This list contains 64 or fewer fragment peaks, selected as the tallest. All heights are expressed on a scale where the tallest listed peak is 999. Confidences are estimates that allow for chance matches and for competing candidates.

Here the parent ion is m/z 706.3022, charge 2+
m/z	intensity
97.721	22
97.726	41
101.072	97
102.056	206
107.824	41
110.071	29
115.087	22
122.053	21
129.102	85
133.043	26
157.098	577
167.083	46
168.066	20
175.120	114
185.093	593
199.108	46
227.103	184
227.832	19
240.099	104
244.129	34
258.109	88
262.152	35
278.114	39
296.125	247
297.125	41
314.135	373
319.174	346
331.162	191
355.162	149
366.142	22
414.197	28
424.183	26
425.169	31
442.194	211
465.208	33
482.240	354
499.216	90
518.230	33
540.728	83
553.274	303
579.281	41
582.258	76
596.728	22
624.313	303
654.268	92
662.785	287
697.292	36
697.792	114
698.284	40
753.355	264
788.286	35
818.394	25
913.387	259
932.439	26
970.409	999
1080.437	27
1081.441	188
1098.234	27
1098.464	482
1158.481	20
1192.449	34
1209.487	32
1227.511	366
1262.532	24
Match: SPEQGC(+57.02)EAAYGSR, almost certain
Modified residues: carbamidomethylation on C6; Precursor error: +4.6 ppm; From protein: ShKT domain-containing protein (NEMVEDRAFT_v1g240969, A7RVH8); Residues: 137-149
Assigned peaks: immonium Q at 101.072 | immonium E at 102.056 | immonium C(cam) at 133.043 | a2 at 157.098 | b2-18 at 167.083 | y1 at 175.120 | b2 at 185.093 | internal PE-28 at 199.108 | internal PE at 227.103 | internal EQ-18 at 240.099 | internal EQ at 258.109 | y2 at 262.152 | b3-18 at 296.125 | b3 at 314.135 | y3 at 319.174 | internal PEQ at 355.162 | a4 at 414.197 | b4-18 at 424.183 | b4-17 at 425.169 | b4 at 442.194 | y4-17 at 465.208 | y4 at 482.240 | b5 at 499.216 | y10-18^2 at 540.728 | y5 at 553.274 | y6 at 624.313 | y12-17^2 at 654.268 | y12^2 at 662.785 | precursor-18^2 at 697.292 | precursor-17^2 at 697.792 | y7 at 753.355 | b7 at 788.286 | y8 at 913.387 | y9 at 970.409 | y10-17 at 1081.441 | y10 at 1098.464 | y11 at 1227.511

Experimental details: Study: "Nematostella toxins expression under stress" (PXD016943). The biological source of the sample is Nematostella vectensis. The study asks how abiotic stress affects venom (toxin) production in the sea anemone Nematostella vectensis from populations along a latitudinal cline. For proteomics, female polyps from a Massachusetts and a North Carolina population were exposed to a combined stress (heat, salinity, UV) or kept at control conditions, and their proteomes were compared by label-free quantification, with control and stress samples run in pairs and technical triplicates. The sample: material: whole polyps (3 females pooled); strain: North Carolina population; treatment: control (20 °C, normal conditions). Peptides were generated by digestion with trypsin. These are HCD spectra acquired on Q Exactive.